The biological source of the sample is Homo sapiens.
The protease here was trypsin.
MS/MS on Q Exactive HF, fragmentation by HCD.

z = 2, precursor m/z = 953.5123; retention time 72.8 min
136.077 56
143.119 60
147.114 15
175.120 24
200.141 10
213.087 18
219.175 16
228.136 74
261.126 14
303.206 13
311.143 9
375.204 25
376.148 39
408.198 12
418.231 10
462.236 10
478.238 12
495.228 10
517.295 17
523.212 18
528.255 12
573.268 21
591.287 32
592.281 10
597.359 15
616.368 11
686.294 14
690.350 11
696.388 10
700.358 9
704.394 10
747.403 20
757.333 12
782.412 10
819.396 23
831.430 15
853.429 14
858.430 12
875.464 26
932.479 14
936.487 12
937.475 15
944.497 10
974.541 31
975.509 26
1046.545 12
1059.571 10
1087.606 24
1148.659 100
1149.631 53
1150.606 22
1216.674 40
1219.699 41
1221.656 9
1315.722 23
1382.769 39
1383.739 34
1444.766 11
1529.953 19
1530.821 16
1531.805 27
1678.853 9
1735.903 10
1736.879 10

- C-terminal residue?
  K, that is, lysine.

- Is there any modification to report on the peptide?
  Yes. What should be reported: carbamidomethylation on the N-terminus.

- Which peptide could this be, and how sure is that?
  1) [+57.0215]-LGFSEVELVQMVVDGVK (0.85)

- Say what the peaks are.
  228.136: b2; 143.119: a1; 1216.674: y11; 591.287: b5; 974.541: y9; 1531.805: y14; 875.464: y8; 375.204: b3; 1087.606: y10; 1315.722: y12; 819.396: b7; 573.268: b5-H2O; 747.403: y7; 517.295: y5; 147.114: y1; 831.430: y15-NH3²⁺; 932.479: b8; 303.206: y3; 858.430: y8-NH3; 690.350: b6; 1444.766: y13; 616.368: y6; 944.497: parent-H2O²⁺; 200.141: a2; 462.236: b4; 418.231: y4; 1735.903: y16; 1678.853: y15